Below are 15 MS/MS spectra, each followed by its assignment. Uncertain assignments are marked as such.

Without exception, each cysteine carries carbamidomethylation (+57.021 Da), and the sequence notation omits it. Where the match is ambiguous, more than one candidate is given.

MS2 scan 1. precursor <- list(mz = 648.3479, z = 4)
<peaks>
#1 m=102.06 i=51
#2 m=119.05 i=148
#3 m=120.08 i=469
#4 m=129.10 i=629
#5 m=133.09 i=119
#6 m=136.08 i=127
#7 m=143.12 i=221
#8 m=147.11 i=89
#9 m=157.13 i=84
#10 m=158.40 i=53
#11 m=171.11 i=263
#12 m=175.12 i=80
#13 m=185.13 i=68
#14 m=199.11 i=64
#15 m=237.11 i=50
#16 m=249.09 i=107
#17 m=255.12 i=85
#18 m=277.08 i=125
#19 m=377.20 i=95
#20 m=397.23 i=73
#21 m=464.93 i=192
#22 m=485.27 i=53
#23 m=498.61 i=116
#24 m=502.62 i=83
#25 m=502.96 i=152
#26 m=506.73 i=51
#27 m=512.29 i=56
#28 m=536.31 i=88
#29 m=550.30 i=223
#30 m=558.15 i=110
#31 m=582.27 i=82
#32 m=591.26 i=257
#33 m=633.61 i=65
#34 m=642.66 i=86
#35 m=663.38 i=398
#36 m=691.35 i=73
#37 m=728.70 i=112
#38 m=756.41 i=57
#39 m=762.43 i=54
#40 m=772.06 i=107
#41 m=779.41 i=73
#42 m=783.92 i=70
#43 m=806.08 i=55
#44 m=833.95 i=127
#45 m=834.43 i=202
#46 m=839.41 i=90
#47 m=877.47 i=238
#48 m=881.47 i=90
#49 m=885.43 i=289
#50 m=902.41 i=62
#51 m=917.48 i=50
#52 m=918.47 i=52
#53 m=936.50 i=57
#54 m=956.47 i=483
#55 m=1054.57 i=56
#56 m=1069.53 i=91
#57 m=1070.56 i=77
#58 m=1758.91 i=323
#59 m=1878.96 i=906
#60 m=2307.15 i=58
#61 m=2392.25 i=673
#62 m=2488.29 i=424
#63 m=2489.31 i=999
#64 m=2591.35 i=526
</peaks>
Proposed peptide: TPGNIAAIRPMKDGVIADFFVTEK 0.90
Order not shown by the fragments: G3-I5, A6-I16, D18-V21, T22-E23
Fragment ions: imm(E) 102.06, imm(F) 120.08, y(1)-H2O 129.10, y(1) 147.11, a(2) 171.11, b(2) 199.11, y(3) 377.20, y(7) 885.43, y(16)-NH3++ 918.47, y(8) 956.47, y(19)++ 1054.57, y(22) 2392.25, y(23) 2489.31

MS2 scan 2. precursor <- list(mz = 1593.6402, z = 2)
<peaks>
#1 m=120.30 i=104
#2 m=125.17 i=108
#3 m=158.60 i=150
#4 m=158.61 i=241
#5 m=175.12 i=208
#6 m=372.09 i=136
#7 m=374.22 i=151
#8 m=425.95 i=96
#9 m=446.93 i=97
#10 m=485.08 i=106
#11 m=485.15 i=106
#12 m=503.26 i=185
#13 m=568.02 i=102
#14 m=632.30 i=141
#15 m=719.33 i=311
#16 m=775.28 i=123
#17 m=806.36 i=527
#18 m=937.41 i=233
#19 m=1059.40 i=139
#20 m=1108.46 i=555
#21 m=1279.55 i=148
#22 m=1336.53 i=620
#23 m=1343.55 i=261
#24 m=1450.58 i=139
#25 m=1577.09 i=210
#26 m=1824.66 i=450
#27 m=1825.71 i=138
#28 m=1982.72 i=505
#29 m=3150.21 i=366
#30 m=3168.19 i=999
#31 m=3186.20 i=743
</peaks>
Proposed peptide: NASNDGSEGMLGAGTGMDANGGNGNMSSEEQAR 0.90
Order not shown by the fragments: N1-E8, G9-A19, G22-N23, G24-N25, Q31-A32
Fragment ions: y(1) 175.12, y(3) 374.22, y(4) 503.26, y(5) 632.30, y(6) 719.33, b(8) 775.28, y(7) 806.36, y(8) 937.41, b(11)-NH3 1059.40, y(10) 1108.46, y(12) 1279.55, y(13) 1336.53, y(14) 1450.58

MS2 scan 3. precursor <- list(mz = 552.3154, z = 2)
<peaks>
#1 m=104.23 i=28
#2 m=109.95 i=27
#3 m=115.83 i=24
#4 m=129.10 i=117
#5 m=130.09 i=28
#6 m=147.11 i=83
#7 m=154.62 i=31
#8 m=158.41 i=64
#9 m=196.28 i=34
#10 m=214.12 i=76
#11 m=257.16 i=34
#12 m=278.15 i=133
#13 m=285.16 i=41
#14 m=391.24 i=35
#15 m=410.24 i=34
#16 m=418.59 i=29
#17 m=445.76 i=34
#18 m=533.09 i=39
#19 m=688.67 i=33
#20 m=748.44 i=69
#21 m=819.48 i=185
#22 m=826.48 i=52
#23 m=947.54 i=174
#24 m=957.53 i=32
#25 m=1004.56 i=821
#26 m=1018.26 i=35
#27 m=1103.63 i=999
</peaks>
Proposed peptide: VGGAAQTKIMK 0.99
Order not shown by the fragments: Q6-K8
Fragment ions: a(2) 129.10, y(1)-NH3 130.09, y(1) 147.11, b(3) 214.12, a(4) 257.16, y(2) 278.15, b(4) 285.16, y(3) 391.24, y(7)++ 410.24, y(8)++ 445.76, y(6) 748.44, y(7) 819.48, b(9) 826.48, y(9) 947.54, b(10) 957.53, y(10) 1004.56, parent 1103.63

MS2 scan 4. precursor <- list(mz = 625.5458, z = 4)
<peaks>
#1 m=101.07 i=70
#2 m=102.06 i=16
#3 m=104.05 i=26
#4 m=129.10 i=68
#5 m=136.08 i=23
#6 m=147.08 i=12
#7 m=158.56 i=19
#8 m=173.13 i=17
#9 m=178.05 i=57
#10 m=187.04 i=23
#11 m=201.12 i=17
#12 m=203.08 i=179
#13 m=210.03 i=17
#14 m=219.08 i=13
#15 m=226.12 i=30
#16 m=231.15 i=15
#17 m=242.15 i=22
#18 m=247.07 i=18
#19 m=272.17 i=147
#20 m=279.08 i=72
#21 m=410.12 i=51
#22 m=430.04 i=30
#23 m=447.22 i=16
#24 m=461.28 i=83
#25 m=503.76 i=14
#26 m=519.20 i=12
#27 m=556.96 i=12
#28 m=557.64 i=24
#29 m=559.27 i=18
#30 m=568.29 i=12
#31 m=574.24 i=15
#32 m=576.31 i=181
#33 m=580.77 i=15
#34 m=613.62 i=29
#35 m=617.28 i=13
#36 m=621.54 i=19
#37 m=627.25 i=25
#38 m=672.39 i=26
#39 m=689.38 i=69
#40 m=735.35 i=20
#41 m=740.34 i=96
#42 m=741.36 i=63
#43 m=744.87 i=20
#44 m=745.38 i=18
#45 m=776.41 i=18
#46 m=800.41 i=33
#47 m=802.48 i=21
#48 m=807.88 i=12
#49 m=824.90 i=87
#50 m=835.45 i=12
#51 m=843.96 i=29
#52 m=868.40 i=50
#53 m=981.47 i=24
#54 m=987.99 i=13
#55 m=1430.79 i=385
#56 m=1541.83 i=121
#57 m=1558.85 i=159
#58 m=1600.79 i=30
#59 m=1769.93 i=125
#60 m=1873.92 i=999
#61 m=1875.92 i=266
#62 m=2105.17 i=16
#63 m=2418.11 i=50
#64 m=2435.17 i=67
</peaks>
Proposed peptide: M[Oxidation]MMDSSNQQSNAKVELLDSARK 0.45; else MM[Oxidation]MDSSNQQSNAKVELLDSARK 0.40
Same sequence; the site is what is uncertain.
Fragment ions (first sequence): imm(Q) 101.07, imm(E) 102.06, imm(M) 104.05, y(1)-H2O 129.10, y(4)++ 231.15, b(2) 279.08, b(3) 410.12, y(4) 461.28, y(5) 576.31, y(12)++ 672.39, y(7) 802.48, y(15)-NH3++ 835.45, y(15)++ 843.96, y(13) 1430.79, y(14)-NH3 1541.83, y(14) 1558.85

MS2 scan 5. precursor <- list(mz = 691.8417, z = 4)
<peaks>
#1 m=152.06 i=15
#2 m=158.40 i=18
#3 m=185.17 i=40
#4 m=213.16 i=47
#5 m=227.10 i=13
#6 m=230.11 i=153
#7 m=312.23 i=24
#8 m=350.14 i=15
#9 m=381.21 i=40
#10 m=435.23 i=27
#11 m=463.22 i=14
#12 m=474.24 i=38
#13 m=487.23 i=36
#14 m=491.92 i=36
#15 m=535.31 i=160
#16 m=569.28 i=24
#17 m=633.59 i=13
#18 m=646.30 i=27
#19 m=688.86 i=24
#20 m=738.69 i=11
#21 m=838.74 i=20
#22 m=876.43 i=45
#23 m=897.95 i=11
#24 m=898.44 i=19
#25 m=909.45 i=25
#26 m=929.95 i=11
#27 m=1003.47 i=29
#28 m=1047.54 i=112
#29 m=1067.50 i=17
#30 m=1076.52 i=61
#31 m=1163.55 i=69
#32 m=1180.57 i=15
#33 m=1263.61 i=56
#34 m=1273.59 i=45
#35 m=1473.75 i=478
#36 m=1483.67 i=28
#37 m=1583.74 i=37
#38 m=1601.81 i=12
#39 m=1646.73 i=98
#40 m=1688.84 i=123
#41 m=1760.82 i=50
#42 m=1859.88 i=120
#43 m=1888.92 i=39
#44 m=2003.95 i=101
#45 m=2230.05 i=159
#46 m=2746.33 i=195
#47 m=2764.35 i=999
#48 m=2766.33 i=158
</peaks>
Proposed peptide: QRLHPEDAESQPLTDDRCSVAALR 0.90
Order not shown by the fragments: Q1-H4, P5-E6, T14-D15, D16-R24
Fragment ions: int PE 227.10, b(6)++ 381.21, b(8)++ 474.24, y(13)+++ 491.92, b(4) 535.31, b(11)++ 646.30, y(12)++ 688.86, b(7) 876.43, y(16)++ 909.45, y(9) 1047.54, b(9) 1076.52, b(10) 1163.55, y(11) 1263.61, b(11)-H2O 1273.59, y(13) 1473.75, y(14) 1601.81, y(15) 1688.84, y(17) 1888.92, y(18) 2003.95, y(20) 2230.05, parent 2764.35

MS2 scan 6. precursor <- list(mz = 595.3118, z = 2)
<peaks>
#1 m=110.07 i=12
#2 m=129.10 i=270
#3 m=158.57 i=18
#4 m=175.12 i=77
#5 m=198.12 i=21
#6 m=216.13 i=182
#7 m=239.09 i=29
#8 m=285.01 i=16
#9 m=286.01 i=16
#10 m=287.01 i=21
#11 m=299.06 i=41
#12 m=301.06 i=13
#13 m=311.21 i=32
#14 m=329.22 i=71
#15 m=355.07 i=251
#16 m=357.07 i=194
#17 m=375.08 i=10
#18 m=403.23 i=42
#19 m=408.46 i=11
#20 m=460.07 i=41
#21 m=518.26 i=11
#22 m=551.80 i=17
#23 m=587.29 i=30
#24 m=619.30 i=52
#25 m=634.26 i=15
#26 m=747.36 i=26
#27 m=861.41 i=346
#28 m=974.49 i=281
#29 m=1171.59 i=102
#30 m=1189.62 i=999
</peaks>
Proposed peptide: SKINQTDIDR 0.99
Order not shown by the fragments: I8-D9
Fragment ions: y(1) 175.12, b(2)-H2O 198.12, b(2) 216.13, b(3)-H2O 311.21, b(3) 329.22, y(3) 403.23, y(4) 518.26, y(9)++ 551.80, y(5) 619.30, y(6) 747.36, y(7) 861.41, y(8) 974.49, parent 1189.62

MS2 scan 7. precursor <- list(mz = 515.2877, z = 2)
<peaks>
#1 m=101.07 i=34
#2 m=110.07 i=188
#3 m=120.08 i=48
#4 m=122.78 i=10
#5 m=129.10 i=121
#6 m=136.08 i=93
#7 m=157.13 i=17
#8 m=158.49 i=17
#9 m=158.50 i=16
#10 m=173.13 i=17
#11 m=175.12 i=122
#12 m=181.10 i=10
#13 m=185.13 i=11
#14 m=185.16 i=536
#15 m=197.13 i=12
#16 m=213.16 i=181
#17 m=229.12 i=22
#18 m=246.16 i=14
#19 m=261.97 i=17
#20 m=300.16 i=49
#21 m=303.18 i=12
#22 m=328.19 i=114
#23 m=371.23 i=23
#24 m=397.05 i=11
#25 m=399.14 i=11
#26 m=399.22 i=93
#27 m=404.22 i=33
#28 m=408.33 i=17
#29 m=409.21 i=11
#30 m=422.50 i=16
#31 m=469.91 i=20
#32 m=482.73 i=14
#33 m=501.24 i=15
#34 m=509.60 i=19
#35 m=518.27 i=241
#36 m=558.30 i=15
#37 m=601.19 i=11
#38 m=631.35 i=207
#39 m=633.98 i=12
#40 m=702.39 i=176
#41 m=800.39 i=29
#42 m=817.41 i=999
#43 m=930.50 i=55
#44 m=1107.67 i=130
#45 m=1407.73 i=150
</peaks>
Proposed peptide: VLDAINTAGR 0.99
Order not shown by the fragments: A8-G9
Fragment ions: int AI-CO 157.13, y(1) 175.12, int AI 185.13, a(2) 185.16, b(2) 213.16, int LD 229.12, int LDA 300.16, y(3) 303.18, b(3) 328.19, a(4) 371.23, b(4) 399.22, y(4) 404.22, y(8)++ 409.21, y(5)-NH3 501.24, y(5) 518.27, y(6) 631.35, y(7) 702.39, y(8)-NH3 800.39, y(8) 817.41, y(9) 930.50

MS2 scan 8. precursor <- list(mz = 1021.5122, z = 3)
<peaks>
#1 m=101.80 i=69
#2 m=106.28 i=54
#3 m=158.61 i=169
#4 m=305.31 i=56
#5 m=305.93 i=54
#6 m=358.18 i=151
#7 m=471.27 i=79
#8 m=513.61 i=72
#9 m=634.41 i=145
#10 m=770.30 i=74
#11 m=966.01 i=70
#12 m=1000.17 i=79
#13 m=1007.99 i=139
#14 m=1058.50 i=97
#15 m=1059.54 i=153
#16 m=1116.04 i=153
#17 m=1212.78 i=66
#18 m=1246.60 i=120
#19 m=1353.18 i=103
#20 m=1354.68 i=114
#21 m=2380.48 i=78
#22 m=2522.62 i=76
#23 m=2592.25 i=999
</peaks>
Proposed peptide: M[Oxidation]PIITFIDTPGAYPGVGAEERGQSEAIAR 0.60
Fragment ions: b(3) 358.18, b(4) 471.27, y(20)++ 1007.99, y(22)++ 1116.04, y(26)++ 1353.18, y(25) 2592.25

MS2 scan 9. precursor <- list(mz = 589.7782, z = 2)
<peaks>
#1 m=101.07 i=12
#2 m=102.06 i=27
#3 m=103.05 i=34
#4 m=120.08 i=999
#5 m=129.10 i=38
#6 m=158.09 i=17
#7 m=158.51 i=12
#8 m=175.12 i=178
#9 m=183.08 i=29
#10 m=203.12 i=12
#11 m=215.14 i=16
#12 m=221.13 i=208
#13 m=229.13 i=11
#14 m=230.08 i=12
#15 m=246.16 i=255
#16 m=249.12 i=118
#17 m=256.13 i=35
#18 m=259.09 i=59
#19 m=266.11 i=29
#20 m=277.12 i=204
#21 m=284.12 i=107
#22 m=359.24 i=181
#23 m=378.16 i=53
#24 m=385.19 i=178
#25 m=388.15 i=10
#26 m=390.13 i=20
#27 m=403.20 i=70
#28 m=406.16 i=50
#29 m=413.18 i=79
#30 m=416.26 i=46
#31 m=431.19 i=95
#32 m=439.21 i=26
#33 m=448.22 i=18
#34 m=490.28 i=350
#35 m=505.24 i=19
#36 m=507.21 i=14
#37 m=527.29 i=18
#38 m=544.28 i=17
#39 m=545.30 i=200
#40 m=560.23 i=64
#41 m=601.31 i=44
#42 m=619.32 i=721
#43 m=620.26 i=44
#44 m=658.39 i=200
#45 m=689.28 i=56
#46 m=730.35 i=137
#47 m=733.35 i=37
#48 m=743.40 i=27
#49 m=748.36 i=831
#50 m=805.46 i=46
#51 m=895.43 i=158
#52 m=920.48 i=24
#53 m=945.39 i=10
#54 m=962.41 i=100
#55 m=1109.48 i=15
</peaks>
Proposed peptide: [Gln->pyro-Glu]-QATFEEMIAR 0.99
Order not shown by the fragments: Q1-A2
Fragment ions: imm(Q) 101.07, imm(E) 102.06, imm(F) 120.08, y(1)-NH3 158.09, y(1) 175.12, b(2) 183.08, int TF-CO 221.13, y(2)-NH3 229.13, y(2) 246.16, int TF 249.12, a(3) 256.13, int EE 259.09, b(3)-H2O 266.11, int FE 277.12, b(3) 284.12, y(3) 359.24, int TFE 378.16, int FEE-H2O 388.15, int EEM 390.13, a(4) 403.20, int FEE 406.16, b(4)-H2O 413.18, b(4) 431.19, y(7)-H2O++ 439.21, y(7)++ 448.22, y(4) 490.28, int TFEE 507.21, b(5) 560.23, y(5)-H2O 601.31, y(5) 619.32, b(6) 689.28, y(6)-H2O 730.35, y(6) 748.36, y(7) 895.43

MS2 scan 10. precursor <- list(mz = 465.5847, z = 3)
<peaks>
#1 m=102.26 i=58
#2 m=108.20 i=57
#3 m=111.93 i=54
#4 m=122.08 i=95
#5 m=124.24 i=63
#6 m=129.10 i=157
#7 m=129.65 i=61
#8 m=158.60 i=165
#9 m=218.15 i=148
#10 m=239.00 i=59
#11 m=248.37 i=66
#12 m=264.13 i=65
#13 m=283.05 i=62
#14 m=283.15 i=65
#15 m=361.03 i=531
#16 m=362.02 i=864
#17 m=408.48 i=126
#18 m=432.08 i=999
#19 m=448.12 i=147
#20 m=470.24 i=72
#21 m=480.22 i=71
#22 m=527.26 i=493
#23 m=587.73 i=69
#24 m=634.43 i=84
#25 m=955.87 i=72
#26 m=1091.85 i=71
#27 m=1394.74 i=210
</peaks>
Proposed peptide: AGSPKSVAAVGHDAK 0.60
Fragment ions: y(1)-H2O 129.10, y(2) 218.15, y(5)++ 264.13, y(4) 470.24, y(5) 527.26, parent 1394.74

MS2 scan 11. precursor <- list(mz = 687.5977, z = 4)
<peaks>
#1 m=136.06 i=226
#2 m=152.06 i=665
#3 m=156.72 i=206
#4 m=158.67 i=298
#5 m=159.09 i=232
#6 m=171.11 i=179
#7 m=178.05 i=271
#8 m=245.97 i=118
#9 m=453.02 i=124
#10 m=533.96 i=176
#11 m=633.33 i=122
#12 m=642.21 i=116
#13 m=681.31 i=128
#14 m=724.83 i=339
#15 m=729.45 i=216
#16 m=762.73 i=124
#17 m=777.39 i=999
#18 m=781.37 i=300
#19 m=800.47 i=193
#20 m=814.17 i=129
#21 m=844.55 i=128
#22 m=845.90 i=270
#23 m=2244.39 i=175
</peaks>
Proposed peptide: NKELM[Oxidation]DNM[Oxidation]RNVALEEQAVEAVLAK 0.60
Fragment ions: b(12)++ 724.83, y(7) 729.45, b(13)++ 781.37, y(8) 800.47, b(14)++ 845.90

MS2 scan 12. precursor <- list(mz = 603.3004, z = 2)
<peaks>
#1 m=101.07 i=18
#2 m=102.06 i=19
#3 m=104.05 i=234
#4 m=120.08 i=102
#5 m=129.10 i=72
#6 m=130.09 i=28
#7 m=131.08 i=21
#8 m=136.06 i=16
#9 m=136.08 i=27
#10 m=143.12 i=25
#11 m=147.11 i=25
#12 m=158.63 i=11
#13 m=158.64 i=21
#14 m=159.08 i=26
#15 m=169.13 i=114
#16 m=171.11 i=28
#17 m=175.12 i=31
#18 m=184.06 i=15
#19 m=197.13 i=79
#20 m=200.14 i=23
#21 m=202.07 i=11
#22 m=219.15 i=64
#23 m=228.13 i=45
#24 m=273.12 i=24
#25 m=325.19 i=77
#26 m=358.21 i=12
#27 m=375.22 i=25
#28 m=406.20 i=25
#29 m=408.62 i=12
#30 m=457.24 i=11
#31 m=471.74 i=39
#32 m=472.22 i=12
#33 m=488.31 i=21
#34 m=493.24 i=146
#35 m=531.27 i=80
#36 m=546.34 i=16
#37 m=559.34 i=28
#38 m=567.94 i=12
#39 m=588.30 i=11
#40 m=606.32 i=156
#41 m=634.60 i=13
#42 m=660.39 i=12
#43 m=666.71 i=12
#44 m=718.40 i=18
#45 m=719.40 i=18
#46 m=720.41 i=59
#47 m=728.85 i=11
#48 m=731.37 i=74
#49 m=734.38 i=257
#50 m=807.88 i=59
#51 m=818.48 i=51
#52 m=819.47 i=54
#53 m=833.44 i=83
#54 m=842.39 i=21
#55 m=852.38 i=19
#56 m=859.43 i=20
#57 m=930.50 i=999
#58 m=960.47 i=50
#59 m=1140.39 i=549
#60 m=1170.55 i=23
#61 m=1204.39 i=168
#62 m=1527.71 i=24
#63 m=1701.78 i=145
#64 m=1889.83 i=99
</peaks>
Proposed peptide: SGMPVQISSGSR 0.99
Order not shown by the fragments: S1-G2, S9-S11
Fragment ions: imm(Q) 101.07, imm(M) 104.05, int PV-CO 169.13, y(1) 175.12, int PV 197.13, int VQ-CO 200.14, int VQ 228.13, int PVQ 325.19, y(4) 406.20, y(9)-NH3++ 457.24, b(5) 472.22, y(5) 493.24, y(10)++ 531.27, y(6) 606.32, y(7) 734.38, y(8) 833.44, y(9) 930.50

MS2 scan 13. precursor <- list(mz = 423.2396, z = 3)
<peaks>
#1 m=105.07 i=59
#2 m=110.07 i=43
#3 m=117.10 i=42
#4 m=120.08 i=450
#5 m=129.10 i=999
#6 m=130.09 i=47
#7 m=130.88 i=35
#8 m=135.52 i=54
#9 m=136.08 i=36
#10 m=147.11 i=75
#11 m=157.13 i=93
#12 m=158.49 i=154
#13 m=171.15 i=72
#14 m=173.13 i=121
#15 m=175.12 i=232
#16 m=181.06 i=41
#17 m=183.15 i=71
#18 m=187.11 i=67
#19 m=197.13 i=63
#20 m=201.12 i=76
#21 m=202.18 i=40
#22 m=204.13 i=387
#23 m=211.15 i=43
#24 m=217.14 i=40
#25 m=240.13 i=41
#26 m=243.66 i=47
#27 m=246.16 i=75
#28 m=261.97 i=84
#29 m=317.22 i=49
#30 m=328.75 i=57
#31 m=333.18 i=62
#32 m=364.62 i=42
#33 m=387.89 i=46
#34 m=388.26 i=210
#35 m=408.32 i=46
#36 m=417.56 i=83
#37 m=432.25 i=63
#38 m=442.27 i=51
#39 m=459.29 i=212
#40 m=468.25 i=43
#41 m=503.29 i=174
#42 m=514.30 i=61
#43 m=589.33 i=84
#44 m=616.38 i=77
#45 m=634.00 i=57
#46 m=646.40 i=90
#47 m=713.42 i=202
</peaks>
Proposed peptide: KFEEKFAALGK 0.99
Order not shown by the fragments: K1-E3, E4-F6
Fragment ions: imm(F) 120.08, y(1)-H2O 129.10, y(1)-NH3 130.09, y(1) 147.11, y(2)-NH3 187.11, y(2) 204.13, y(3) 317.22, y(4) 388.26, parent-NH3+++ 417.56, y(8)++ 432.25, y(5) 459.29

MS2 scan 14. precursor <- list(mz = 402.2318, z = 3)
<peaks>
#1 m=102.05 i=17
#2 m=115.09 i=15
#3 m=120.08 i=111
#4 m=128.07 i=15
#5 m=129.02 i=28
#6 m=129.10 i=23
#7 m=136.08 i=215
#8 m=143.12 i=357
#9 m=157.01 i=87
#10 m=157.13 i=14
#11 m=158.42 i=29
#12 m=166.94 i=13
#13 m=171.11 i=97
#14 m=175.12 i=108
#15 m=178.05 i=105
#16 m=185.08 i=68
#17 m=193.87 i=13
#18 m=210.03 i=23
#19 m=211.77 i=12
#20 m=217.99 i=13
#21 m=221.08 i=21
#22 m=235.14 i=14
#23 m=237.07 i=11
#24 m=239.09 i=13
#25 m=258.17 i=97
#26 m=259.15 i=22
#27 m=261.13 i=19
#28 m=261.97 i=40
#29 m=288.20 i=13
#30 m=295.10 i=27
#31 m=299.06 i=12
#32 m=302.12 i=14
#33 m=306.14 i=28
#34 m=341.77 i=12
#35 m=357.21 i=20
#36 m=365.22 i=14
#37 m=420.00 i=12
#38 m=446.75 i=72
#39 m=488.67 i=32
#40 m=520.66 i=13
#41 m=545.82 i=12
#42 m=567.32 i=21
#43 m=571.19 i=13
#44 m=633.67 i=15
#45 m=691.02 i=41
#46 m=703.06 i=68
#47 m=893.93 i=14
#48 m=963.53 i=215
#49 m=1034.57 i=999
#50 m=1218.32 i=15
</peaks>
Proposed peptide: AVAAYVDIARR 0.99
Order not shown by the fragments: V6-D7, I8-R10
Fragment ions: imm(Y) 136.08, a(2) 143.12, b(2) 171.11, y(1) 175.12, y(4)++ 258.17, int AAY 306.14, y(6)++ 365.22, y(7)++ 446.75, y(10)++ 567.32, y(8) 963.53, y(9) 1034.57

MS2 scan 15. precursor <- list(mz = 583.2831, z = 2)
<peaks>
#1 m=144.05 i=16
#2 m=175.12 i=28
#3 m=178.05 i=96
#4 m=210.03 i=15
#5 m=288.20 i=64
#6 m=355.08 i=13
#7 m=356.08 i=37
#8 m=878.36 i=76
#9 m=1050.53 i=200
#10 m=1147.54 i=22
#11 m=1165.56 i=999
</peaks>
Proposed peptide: DARDQYEIR 0.90
Order not shown by the fragments: A2-E7
Fragment ions: y(1) 175.12, y(2) 288.20, b(7) 878.36, y(8) 1050.53, parent 1165.56

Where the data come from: The analysed material came from Escherichia coli. Digestion of the proteins employed trypsin. Which instrument? Q Exactive Plus. The peak lists were processed by MaxQuant, which moves fragments of known charge to their 1+ m/z.